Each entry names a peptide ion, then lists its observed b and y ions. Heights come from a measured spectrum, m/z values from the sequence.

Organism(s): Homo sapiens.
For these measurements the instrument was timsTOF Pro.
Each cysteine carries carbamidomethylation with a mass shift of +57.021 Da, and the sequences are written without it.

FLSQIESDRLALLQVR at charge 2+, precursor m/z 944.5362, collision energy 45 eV
```text
m=274.187 h=52 y2
m=348.192 h=68 b3
m=476.250 h=59 b4
m=589.334 h=17 b5
m=628.414 h=100 y5
m=699.451 h=34 y6
m=812.535 h=72 y7
m=920.436 h=18 b8
m=968.636 h=35 y8
```

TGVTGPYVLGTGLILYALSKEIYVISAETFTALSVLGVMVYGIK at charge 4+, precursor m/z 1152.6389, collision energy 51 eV
```text
m=317.218 h=19 y3
m=359.193 h=33 b4
m=480.282 h=83 y4
m=513.267 h=21 b6
m=579.350 h=51 y5
m=676.330 h=30 b7
m=710.391 h=22 y6
m=775.398 h=32 b8
m=799.455 h=19 y15^2
m=809.459 h=60 y7
m=866.480 h=100 y8
m=888.483 h=9 b9
m=945.504 h=33 b10
m=979.565 h=26 y9
m=993.534 h=37 y19^2
m=1067.593 h=18 b21^2
m=1078.633 h=50 y10
m=1124.135 h=17 b22^2
m=1165.665 h=65 y11
m=1205.667 h=40 b23^2
m=1216.657 h=76 b13
m=1255.201 h=8 b24^2
m=1278.749 h=16 y12
m=1311.743 h=15 b25^2
m=1349.786 h=9 y13
m=1442.825 h=7 b15
m=1455.299 h=18 b28^2
m=1505.823 h=9 b29^2
```

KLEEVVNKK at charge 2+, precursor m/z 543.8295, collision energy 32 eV
```text
m=242.186 h=100 b2
m=275.208 h=58 y2
m=371.229 h=50 b3
m=389.251 h=46 y3
m=488.319 h=73 y4
m=500.271 h=21 b4
m=587.388 h=22 y5
m=599.340 h=71 b5
m=698.408 h=43 b6
m=716.430 h=45 y6
m=812.451 h=28 b7
m=845.473 h=75 y7
m=940.546 h=38 b8
m=958.557 h=89 y8
```

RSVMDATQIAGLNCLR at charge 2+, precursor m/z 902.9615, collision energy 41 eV
```text
m=448.234 h=13 y3
m=474.249 h=47 b4
m=562.277 h=64 y4
m=589.276 h=100 b5
m=660.313 h=66 b6
m=761.361 h=29 b7
m=889.420 h=16 b8
m=916.503 h=35 y8
m=1002.504 h=48 b9
m=1130.562 h=30 b11
m=1145.609 h=55 y10
m=1216.647 h=29 y11
```

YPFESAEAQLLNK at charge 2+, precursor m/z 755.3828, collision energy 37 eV
```text
m=261.123 h=63 b2
m=261.156 h=63 y2
m=374.240 h=72 y3
m=408.192 h=50 b3
m=487.324 h=82 y4
m=537.234 h=68 b4
m=615.382 h=100 y5
m=686.420 h=56 y6
m=695.304 h=71 b6
m=824.346 h=68 b7
m=886.499 h=71 y8
m=973.531 h=54 y9
m=1102.574 h=72 y10
m=1249.610 h=38 b11
```

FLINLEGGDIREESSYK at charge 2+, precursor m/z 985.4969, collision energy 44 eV
```text
m=261.160 h=100 b2
m=310.176 h=59 y2
m=374.244 h=75 b3
m=397.208 h=66 y3
m=484.240 h=61 y4
m=488.287 h=14 b4
m=601.371 h=79 b5
m=613.283 h=27 y5
m=742.325 h=26 y6
m=898.427 h=14 y7
m=959.483 h=52 b9
m=1011.511 h=59 y8
m=1126.537 h=27 y9
m=1240.580 h=80 y11
m=1369.623 h=30 y12
```

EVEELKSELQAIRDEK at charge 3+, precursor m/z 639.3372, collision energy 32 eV
```text
m=229.118 h=69 b2
m=276.155 h=41 y2
m=358.161 h=77 b3
m=594.815 h=40 y10^2
m=600.288 h=96 b5
m=660.367 h=25 y5
m=715.404 h=57 y12^2
m=728.383 h=100 b6
m=731.405 h=24 y6
m=779.925 h=61 y13^2
m=815.415 h=71 b7
m=820.928 h=48 b14^2
m=844.447 h=33 y14^2
m=859.463 h=27 y7
m=885.449 h=13 b15^2
m=893.981 h=27 y15^2
m=944.457 h=64 b8
m=972.547 h=25 y8
```

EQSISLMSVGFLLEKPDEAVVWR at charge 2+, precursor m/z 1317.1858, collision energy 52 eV
```text
m=345.140 h=100 b3
m=458.225 h=59 b4
m=460.267 h=33 y3
m=545.257 h=64 b5
m=559.335 h=16 y4
m=759.415 h=18 y6
m=789.381 h=20 b7
m=971.495 h=43 y8
m=1228.632 h=72 y10
```

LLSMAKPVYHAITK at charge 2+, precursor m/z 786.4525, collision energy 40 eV
```text
m=227.175 h=26 b2
m=248.160 h=24 y2
m=314.207 h=67 b3
m=361.245 h=38 y3
m=432.282 h=28 y4
m=516.285 h=53 b5
m=569.341 h=100 y5
m=644.380 h=27 b6
m=732.404 h=23 y6
m=840.501 h=41 b8
m=928.525 h=39 y8
m=1003.565 h=24 b9
m=1056.620 h=21 y9
m=1127.657 h=12 y10
```

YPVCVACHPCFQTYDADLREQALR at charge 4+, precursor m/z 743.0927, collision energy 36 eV
```text
m=261.123 h=20 b2
m=360.192 h=8 b3
m=443.267 h=100 y7^2
m=487.299 h=28 y4
m=500.780 h=29 y8^2
m=520.222 h=31 b4
m=536.299 h=32 y9^2
m=593.812 h=40 y10^2
m=616.341 h=87 y5
m=619.291 h=56 b5
m=622.754 h=21 b10^2
m=675.344 h=24 y11^2
m=690.328 h=9 b6
m=725.868 h=44 y12^2
m=760.318 h=52 b12^2
m=789.897 h=24 y13^2
m=863.431 h=34 y14^2
m=885.526 h=28 y7
m=892.373 h=38 b14^2
m=943.447 h=29 y15^2
m=987.418 h=15 b8
m=991.973 h=57 y16^2
m=1042.919 h=46 b17^2
m=1060.503 h=50 y17^2
m=1099.461 h=8 b18^2
m=1140.518 h=21 y18^2
m=1186.617 h=18 y10
```

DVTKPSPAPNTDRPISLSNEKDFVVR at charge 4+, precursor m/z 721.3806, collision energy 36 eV
```text
m=215.103 h=12 b2
m=274.187 h=34 y2
m=316.150 h=66 b3
m=373.256 h=24 y3
m=382.227 h=98 y6^2
m=444.245 h=25 b4
m=503.769 h=70 y8^2
m=520.324 h=100 y4
m=541.298 h=42 b5
m=628.330 h=22 b6
m=635.351 h=97 y5
m=690.349 h=30 b13^2
m=703.886 h=69 y12^2
m=752.412 h=66 y13^2
m=763.446 h=40 y6
m=795.418 h=78 b15^2
m=796.420 h=31 b8
m=830.462 h=12 y14^2
m=838.934 h=62 b16^2
m=892.489 h=22 y7
m=938.500 h=11 y16^2
m=938.992 h=36 b18^2
m=995.521 h=12 y17^2
m=996.013 h=81 b19^2
m=1006.532 h=39 y8
m=1007.516 h=27 b10
m=1044.048 h=48 y18^2
m=1060.535 h=24 b20^2
m=1079.566 h=66 y19^2
m=1128.093 h=70 y20^2
m=1171.609 h=67 y21^2
m=1220.135 h=56 y22^2
m=1293.680 h=29 y11
```

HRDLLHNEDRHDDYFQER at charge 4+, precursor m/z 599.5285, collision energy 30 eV
```text
m=205.101 h=86 b3^2
m=261.643 h=84 b4^2
m=294.167 h=25 b2
m=386.714 h=52 b6^2
m=409.194 h=17 b3
m=432.220 h=56 y3
m=443.736 h=93 b7^2
m=508.257 h=42 b8^2
m=522.278 h=17 b4
m=555.236 h=39 y8^2
m=565.771 h=22 b9^2
m=579.289 h=43 y4
m=633.286 h=58 y9^2
m=635.362 h=100 b5
m=643.821 h=37 b10^2
m=690.800 h=20 y10^2
m=712.351 h=42 b11^2
m=742.352 h=15 y5
m=755.321 h=40 y11^2
m=772.421 h=17 b6
m=812.343 h=45 y12^2
m=827.377 h=35 b13^2
m=857.379 h=38 y6
m=880.872 h=59 y13^2
m=908.909 h=19 b14^2
m=937.414 h=30 y14^2
m=993.956 h=28 y15^2
m=1051.470 h=45 y16^2
m=1109.465 h=17 y8
```

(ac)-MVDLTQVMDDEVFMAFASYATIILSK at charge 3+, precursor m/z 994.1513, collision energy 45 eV
```text
m=234.145 h=16 y2
m=347.229 h=94 y3
m=388.154 h=100 b3
m=460.313 h=59 y4
m=501.238 h=53 b4
m=573.397 h=77 y5
m=602.285 h=84 b5
m=674.445 h=17 y6
m=730.344 h=69 b6
m=745.482 h=79 y7
m=829.412 h=37 b7
m=908.545 h=60 y8
m=995.577 h=64 y9
m=1066.614 h=16 y10
m=1213.683 h=16 y11
m=1284.720 h=99 y12
```

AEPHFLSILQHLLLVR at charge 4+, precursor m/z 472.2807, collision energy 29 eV
```text
m=201.087 h=28 b2
m=274.187 h=86 y2
m=298.140 h=5 b3
m=375.753 h=28 y6^2
m=387.271 h=50 y3
m=435.199 h=22 b4
m=439.782 h=18 y7^2
m=496.324 h=13 y8^2
m=500.355 h=99 y4
m=504.779 h=20 b9^2
m=552.866 h=34 y9^2
m=582.267 h=6 b5
m=596.382 h=30 y10^2
m=613.440 h=100 y5
m=652.924 h=11 y11^2
m=695.351 h=22 b6
m=726.458 h=26 y12^2
m=750.498 h=91 y6
m=782.383 h=13 b7
m=794.988 h=24 y13^2
m=878.557 h=37 y7
m=991.641 h=18 y8
m=1191.757 h=26 y10
```